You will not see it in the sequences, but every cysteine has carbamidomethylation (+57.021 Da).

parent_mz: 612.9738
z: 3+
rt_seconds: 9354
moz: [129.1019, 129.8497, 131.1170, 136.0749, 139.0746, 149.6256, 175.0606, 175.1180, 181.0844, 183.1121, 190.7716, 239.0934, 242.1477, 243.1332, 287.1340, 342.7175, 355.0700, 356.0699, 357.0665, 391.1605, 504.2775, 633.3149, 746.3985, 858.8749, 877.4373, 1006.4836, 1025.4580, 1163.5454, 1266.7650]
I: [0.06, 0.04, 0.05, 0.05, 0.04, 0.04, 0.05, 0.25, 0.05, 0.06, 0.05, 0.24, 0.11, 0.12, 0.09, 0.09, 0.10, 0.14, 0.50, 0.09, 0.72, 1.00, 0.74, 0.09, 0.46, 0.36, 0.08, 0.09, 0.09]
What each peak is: 175.1180 [y1], 242.1477 [b2], 243.1332 [internal LE], 287.1340 [y2-17], 391.1605 [internal QFD], 504.2775 [y4], 633.3149 [y5], 746.3985 [y6], 877.4373 [y7], 1006.4836 [y8]
Hits:
1) LQFDDVLEMLESLER	confident, 99%
Chemical formula: C80H129N19O28S
Calculated monoisotopic mass: 1835.8975 Da
Intensity explained: 67%
Cleavages seen: 7 of 14
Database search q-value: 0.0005
From protein: VPS13A_C (MEDL_35126, A0A8S3ST88)
Organism: Mytilus edulis
Neutral mass: 1835.900 Da
Stretches of unproven order: L1-Q2, F3-L7, S12-E14

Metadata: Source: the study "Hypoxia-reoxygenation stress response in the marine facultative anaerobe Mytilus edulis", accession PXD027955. Species of origin: Mytilus edulis. Sample details: material: digestive gland mitochondria; extract: phosphoprotein enrichment; treatment: hypoxia-reoxygenation (10 min anoxia, 15 min reoxygenation). The peptides come from proteins digested with trypsin. Mass spectrometer used: Q Exactive.